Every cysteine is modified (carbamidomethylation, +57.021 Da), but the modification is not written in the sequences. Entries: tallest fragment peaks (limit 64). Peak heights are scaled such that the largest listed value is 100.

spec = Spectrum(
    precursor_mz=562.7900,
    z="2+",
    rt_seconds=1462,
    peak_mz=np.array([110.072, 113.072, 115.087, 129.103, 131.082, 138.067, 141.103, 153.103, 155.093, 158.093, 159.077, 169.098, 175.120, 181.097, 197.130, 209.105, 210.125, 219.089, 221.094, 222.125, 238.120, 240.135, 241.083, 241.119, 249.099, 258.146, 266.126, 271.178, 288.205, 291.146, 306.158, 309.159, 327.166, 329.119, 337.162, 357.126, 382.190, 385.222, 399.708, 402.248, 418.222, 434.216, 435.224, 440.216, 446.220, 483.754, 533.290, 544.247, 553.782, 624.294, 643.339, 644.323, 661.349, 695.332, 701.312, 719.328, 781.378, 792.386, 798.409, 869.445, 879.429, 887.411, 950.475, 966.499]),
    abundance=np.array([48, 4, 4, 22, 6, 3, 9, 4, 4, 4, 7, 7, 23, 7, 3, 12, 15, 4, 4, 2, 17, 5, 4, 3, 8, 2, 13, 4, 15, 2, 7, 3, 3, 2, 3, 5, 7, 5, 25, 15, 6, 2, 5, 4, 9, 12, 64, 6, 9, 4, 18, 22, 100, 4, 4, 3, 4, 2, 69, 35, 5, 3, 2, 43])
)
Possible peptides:
- GTPAHQMNLR 0.99
Mods: none | Elemental formula: C46H77N17O14S | Theoretical neutral mass: 1123.5557 Da | Precursor error: +8.7 ppm | Share of listed intensity explained: 78% | Bond coverage: 8 of 9 | Source protein: Fermitin family homolog 2 (FERMT2, Q96AC1) | Residues: 415-424 | Taxon: Homo sapiens
Ion assignments:
175.120 → y1
288.205 → y2
402.248 → y3
533.290 → y4
661.349 → y5
798.409 → y6
399.708 → y6 2+
869.445 → y7
435.224 → y7 2+
966.499 → y8
483.754 → y8 2+
159.077 → b2
327.166 → b4
158.093 → y1-NH3
271.178 → y2-NH3
385.222 → y3-NH3
644.323 → y5-NH3
781.378 → y6-NH3
238.120 → b3-H2O
309.159 → b4-H2O
446.220 → b5-H2O
131.082 → a2
553.782 → parent-H2O 2+
141.103 → int PA-CO
169.098 → int PA
209.105 → int AH
266.126 → int HQ
306.158 → int PAH
337.162 → int AHQ
434.216 → int PAHQ
110.072 → imm H

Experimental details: Sample source (organism): Homo sapiens. Frag. method: HCD.